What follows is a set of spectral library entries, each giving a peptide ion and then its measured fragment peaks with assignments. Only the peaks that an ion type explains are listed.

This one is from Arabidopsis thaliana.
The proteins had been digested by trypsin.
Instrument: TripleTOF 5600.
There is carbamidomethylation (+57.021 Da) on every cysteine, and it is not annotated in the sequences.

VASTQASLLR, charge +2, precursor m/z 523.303
143.116	16	a2
171.112	19	b2
175.116	9	y1
189.087	5	internal-ST
288.202	11	y2
341.176	6	b4-H2O
401.285	8	y3
429.246	6	y8-H2O(2+)
470.301	4	y4-H2O
488.319	23	y4
514.302	8	precursor-H2O(2+)
559.355	47	y5
670.382	14	y6-NH3
687.417	48	y6
758.411	8	b8
770.449	7	y7-H2O
788.461	33	y7
857.489	5	y8-H2O
875.496	100	y8
928.521	8	y9-H2O
946.530	31	y9
ID confidence: 0.99

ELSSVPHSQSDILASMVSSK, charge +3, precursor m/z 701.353
129.102	6	y1-H2O
215.138	42	a2
225.127	11	b2-H2O
235.117	34	internal-PH
272.159	9	internal-LAS
321.173	32	y3
322.146	13	internal-PHS
417.190	47	b4
420.245	20	y4
551.283	15	y5
638.314	50	y6
691.331	9	y7-H2O
695.345	13	precursor-H2O(3+)
709.356	100	y7
745.365	9	y14(2+)
793.898	50	y15(2+)
822.442	74	y8
843.417	6	y16(2+)
930.470	35	y18(2+)
935.507	9	y9
1034.498	9	b10-H2O
1137.588	9	y11
1149.513	83	b11-H2O
1262.595	69	b12-H2O
1280.598	11	b12
1352.680	13	y13
1375.700	4	b13-H2O
ID confidence: 0.99

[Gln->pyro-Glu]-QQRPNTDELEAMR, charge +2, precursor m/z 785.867
175.117	21	y1
306.159	15	y2
346.125	9	internal-TDE
368.205	26	a3
377.198	71	y3
396.198	36	b3
506.245	12	y4
588.282	21	y10(2+)
607.293	15	b5
619.325	30	y5
666.328	21	y11(2+)
748.367	84	y6
777.353	15	precursor-NH3(2+)
823.361	100	b7
863.385	21	y7
952.424	59	b8
1061.462	18	y9-NH3
1065.487	15	b9
1078.489	27	y9
1158.531	15	y10-NH3
1175.556	96	y10
1194.544	54	b10
1265.589	39	b11
1396.641	23	b12
ID confidence: 0.99

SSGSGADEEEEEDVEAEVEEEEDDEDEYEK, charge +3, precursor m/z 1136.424
147.112	9	y1
229.118	9	internal-VE
258.148	9	y2-H2O
259.094	13	internal-EE
276.154	33	y2
356.110	9	internal-DEE-H2O
374.119	13	internal-DEE
408.136	13	internal-DEY
439.219	76	y3
683.286	46	y5
820.292	25	b9
829.311	31	y13(2+)
927.374	19	y7
949.323	31	b10
993.877	21	y16(2+)
1025.343	13	y8-NH3
1042.384	100	y8
1130.437	13	precursor-H2O(3+)
1171.422	74	y9
1207.419	34	b12
1282.463	18	y10-H2O
1300.475	79	y10
1322.451	52	b13
1403.529	18	b14-H2O
1421.502	71	b14
1429.519	53	y11
1540.527	18	y12-H2O
1550.567	96	b15
1558.564	72	y12
1621.572	21	b16
1732.616	21	b17-H2O
1849.693	22	b18
1978.730	22	b19
ID confidence: 0.99

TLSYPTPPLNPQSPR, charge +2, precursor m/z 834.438
187.145	4	a2
215.140	4	b2
272.170	4	y2
284.159	10	b3-H2O
302.171	8	b3
359.207	2	y3
437.242	5	a4
447.226	13	b4-H2O
454.751	3	y8(2+)
465.235	5	b4
503.279	24	y9(2+)
544.272	3	b5-H2O
584.316	14	y5
602.326	14	y11(2+)
645.334	3	b6-H2O
663.330	4	b6
683.860	7	y12(2+)
698.364	6	y6
727.370	2	y13(2+)
811.433	3	y7
825.442	3	precursor-H2O(2+)
825.917	3	precursor-NH3(2+)
908.491	13	y8
970.532	1	b9
988.513	3	y9-NH3
1005.545	56	y9
1066.544	1	b10-H2O
1084.569	1	b10
1185.631	2	y11-H2O
1186.609	4	y11-NH3
1203.646	100	y11
1309.677	2	b12
1396.700	3	b13
1453.735	6	y13
ID confidence: 0.99

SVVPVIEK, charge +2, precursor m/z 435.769
129.102	10	y1-H2O
130.085	7	y1-NH3
147.112	8	y1
159.112	91	a2
169.132	34	internal-VP-CO
185.164	3	internal-VI-CO
187.106	37	b2
197.127	36	internal-VP
213.159	3	internal-VI
243.133	5	internal-IE
258.144	21	y2-H2O
276.155	17	y2
286.177	7	b3
293.184	7	y5(2+)
296.196	9	internal-VVP
310.213	16	internal-PVI
342.204	1	internal-VIE
342.720	4	y6(2+)
389.240	29	y3
409.283	5	internal-VPVI
439.258	15	internal-PVIE
488.310	10	y4
567.350	3	y5-H2O
585.363	100	y5
666.424	3	y6-H2O
684.432	74	y6
ID confidence: 0.99